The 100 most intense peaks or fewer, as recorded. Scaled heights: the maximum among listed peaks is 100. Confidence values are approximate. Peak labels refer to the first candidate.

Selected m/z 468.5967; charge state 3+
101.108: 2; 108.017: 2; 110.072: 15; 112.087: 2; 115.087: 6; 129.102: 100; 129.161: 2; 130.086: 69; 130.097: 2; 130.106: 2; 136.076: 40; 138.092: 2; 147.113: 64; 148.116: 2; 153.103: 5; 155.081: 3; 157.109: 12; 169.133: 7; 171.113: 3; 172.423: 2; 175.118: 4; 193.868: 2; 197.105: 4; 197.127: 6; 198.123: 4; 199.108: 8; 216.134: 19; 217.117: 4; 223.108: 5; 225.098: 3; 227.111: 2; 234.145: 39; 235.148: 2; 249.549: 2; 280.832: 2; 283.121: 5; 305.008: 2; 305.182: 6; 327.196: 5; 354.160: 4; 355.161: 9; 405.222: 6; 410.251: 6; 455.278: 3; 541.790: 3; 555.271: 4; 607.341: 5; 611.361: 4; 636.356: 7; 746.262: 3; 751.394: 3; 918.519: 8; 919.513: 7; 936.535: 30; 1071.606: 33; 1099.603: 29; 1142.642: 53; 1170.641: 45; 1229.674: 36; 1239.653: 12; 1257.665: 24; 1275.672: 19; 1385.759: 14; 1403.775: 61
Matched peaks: 101.108: immonium K | 112.087: immonium R-NH3 | 129.102: y(1)-H2O | 130.086: y(1)-NH3 | 136.076: immonium Y | 147.113: y(1) | 148.116: y(1)+i | 155.081: int(GP) | 169.133: int(PV-CO) | 197.105: b(2)-NH3 | 197.127: int(PV) | 216.134: y(2)-H2O | 217.117: y(2)-NH3 | 234.145: y(2) | 235.148: y(2)+i | 305.182: y(3) | 327.196: b(6)^2 | 410.251: b(4) | 541.790: b(10)-NH3^2 | 555.271: y(5) | 636.356: b(6)-NH3 | 751.394: y(7) | 918.519: b(9)-H2O | 936.535: b(9) | 1071.606: a(10) | 1099.603: b(10) | 1142.642: a(11) | 1170.641: b(11) | 1229.674: y(12)-H2O | 1239.653: b(12)-H2O | 1257.665: b(12) | 1403.775: precursor
Likeliest peptide: RGPVSRPVSYASK (0.99)
Backbone bonds with an ion: 7 of 12 | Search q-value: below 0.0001 | Precursor neutral mass: 1402.768 Da | Residues the ladder does not order: R1-V4, S5-R6, P7-V8

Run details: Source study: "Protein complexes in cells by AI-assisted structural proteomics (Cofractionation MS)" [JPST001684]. This sample is of Bacillus subtilis subsp. subtilis str. 168 origin. Sample details: strain: 168. enzyme=trypsin. Acquisition instrument: Q Exactive.